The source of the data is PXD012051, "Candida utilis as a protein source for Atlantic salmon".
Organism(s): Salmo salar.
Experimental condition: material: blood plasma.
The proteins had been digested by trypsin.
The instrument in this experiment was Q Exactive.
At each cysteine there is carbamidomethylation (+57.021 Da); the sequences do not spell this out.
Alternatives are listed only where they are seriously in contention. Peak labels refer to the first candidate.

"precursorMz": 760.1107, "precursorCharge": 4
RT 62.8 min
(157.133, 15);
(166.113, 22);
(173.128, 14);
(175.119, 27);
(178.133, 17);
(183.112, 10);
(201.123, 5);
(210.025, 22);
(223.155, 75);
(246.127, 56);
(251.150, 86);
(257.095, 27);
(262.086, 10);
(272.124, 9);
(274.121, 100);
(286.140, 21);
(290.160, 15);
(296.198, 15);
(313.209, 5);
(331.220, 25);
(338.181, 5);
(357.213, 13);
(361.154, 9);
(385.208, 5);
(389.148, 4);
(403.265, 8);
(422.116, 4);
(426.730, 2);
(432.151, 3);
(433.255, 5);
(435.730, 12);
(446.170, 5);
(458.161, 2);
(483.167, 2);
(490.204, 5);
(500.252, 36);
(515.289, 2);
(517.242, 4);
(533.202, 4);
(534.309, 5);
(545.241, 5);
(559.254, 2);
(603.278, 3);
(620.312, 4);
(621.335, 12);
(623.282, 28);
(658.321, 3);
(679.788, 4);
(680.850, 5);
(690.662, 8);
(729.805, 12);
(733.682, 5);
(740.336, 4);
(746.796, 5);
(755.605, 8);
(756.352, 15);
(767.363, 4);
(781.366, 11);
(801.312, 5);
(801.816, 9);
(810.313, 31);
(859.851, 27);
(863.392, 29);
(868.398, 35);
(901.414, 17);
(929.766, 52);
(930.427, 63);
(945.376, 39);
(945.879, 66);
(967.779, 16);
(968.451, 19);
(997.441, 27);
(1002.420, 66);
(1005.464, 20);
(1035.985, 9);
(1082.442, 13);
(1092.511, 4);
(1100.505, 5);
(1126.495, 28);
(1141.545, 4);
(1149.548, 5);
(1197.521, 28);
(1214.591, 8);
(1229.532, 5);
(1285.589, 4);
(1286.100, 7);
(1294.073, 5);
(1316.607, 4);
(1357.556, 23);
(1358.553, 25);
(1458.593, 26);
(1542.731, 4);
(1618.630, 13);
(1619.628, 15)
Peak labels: 166.113 = y_2^2, 175.119 = y_1, 223.155 = a_2, 251.150 = b_2, 313.209 = y_2-H2O, 331.220 = y_2, 338.181 = b_3, 361.154 = int. SLC, 389.148 = int. CEV, 426.730 = y_7-H2O^2, 433.255 = b_4-H2O, 435.730 = y_7^2, 500.252 = y_8^2, 603.278 = y_5-NH3, 620.312 = y_5, 623.282 = y_10^2, 690.662 = y_18^3, 733.682 = y_19^3, 740.336 = b_6, 755.605 = prec-H2O^4, 929.766 = y_24^3, 968.451 = b_8, 1149.548 = y_20^2, 1294.073 = y_22^2
Call: HLSLCEVEVNVGSRPDMDEHLSSDRR
How sure: high
Mods: only the fixed ones | Molecular formula: C123H201N41O45S2 | Monoisotopic mass: 3036.4142 Da | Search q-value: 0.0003 | Protein match: Uncharacterized protein isoform X1 (LOC106605344, A0A1S3RWS0) | Location: 314-339 | Taxon: Salmo salar | Measured neutral mass: 3036.414 Da | Residues whose order the peaks leave open: H1-L2, C5-E6, V9-D16, M17-D18, H20-L21, S22-D24
Probably mixed in: LCLGDVCTCAEESCSMQKK, charge 3, m/z 759.32; its peaks: 274.121 = b_2, 403.265 = y_3, 534.309 = y_4, 559.254 = b_5, 621.335 = y_5, 658.321 = b_6, 781.366 = y_6, 868.398 = y_7, 997.441 = y_8, 1197.521 = y_10, 1357.556 = y_11, 1458.593 = y_12, 1618.630 = y_13